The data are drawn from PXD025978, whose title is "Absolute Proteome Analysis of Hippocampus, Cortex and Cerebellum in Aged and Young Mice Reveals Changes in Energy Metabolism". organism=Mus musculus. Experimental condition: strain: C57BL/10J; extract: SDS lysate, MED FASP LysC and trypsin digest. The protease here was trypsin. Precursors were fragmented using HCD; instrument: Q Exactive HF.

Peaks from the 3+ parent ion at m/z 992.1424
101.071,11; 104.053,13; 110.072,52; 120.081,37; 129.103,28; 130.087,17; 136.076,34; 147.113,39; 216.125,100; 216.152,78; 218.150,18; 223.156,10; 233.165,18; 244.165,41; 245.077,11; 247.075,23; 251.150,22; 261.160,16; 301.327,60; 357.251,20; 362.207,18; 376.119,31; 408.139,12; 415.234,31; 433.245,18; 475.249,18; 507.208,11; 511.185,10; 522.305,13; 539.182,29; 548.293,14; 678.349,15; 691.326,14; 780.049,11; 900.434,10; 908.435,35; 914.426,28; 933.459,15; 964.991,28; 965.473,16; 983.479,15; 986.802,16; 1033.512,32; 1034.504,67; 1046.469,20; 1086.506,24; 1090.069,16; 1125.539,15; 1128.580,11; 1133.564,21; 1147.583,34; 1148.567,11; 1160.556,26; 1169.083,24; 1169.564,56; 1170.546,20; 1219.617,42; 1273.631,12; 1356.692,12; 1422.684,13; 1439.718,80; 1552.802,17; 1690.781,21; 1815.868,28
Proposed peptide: MDEYVASLHLPTFDAHLTELTDEQAK - firm, 99%
Calculated mass: 2973.4066 Da | Mass error: -0.4 ppm | Explained intensity: 51% | Cleavages seen: 18 of 25 | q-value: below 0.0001 | Species: Mus musculus | Neutral mass: 2973.405 Da
What each peak is: y9 at 1034.504; imm. H at 110.072; y1 at 147.113; imm. F at 120.081; y16++ at 908.435; imm. Y at 136.076; y10 at 1147.583; y18++ at 1033.512; b3 at 376.119; b4 at 539.182; y16 at 1815.868; y1-H2O at 129.103; y17++ at 964.991; b16++ at 914.426; y21-NH3++ at 1160.556; y21++ at 1169.083; b2 at 247.075; int(LH) at 251.150; y20++ at 1133.564; b15 at 1690.781; b9 at 1046.469; y4 at 475.249; y2 at 218.150; y1-NH3 at 130.087; y19++ at 1090.069; y12++ at 678.349; y8 at 933.459; y6 at 691.326; imm. M at 104.053; int(DEY) at 408.139; int(DE) at 245.077; imm. Q at 101.071; int(DEYV) at 507.208; int(LH-CO) at 223.156; a4 at 511.185